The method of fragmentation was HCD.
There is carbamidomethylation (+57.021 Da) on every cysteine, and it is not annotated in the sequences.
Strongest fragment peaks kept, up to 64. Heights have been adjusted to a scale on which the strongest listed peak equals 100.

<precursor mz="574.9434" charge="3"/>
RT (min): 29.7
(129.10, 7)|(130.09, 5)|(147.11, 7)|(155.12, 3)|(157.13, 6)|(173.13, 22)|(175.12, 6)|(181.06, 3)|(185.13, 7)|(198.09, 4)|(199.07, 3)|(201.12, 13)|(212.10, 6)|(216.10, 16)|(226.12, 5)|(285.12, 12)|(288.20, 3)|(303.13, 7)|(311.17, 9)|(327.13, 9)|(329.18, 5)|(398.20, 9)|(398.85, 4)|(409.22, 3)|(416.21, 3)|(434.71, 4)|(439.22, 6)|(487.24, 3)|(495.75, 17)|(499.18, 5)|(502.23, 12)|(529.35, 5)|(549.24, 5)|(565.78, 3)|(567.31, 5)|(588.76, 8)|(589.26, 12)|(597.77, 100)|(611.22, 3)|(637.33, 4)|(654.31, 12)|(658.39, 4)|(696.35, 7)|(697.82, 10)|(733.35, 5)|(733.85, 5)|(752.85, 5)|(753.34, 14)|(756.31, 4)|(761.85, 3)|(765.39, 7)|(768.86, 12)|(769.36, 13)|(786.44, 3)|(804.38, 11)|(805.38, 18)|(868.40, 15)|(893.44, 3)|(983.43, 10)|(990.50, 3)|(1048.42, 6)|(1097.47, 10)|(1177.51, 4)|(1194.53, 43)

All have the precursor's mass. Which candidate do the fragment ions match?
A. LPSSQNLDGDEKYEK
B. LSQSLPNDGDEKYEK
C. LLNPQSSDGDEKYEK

B fits best.

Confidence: 99%
Peak labels: 597.77: y10²⁺ | 1194.53: y10 | 173.13: a2 | 216.10: SQ internal | 868.40: y7 | 753.34: y13-NH3²⁺ | 201.12: b2 | 654.31: y11²⁺ | 589.26: y10-NH3²⁺ | 285.12: SQS-H2O internal | 1097.47: y9 | 983.43: y8 | 697.82: y12²⁺ | 398.20: b4-H2O | 327.13: PND internal | 311.17: b3-H2O | 588.76: y10-H2O²⁺ | 696.35: y5 | 303.13: SQS internal | 129.10: y1-H2O | 147.11: y1 | 439.22: y3 | 212.10: PN internal | 329.18: b3 | 499.18: PNDGD internal | 752.85: y13-H2O²⁺ | 549.24: y9²⁺ | 567.31: y4 | 130.09: y1-NH3 | 198.09: SQ-H2O internal | 434.71: y7²⁺ | 1177.51: y10-NH3 | 761.85: y13²⁺ | 416.21: b4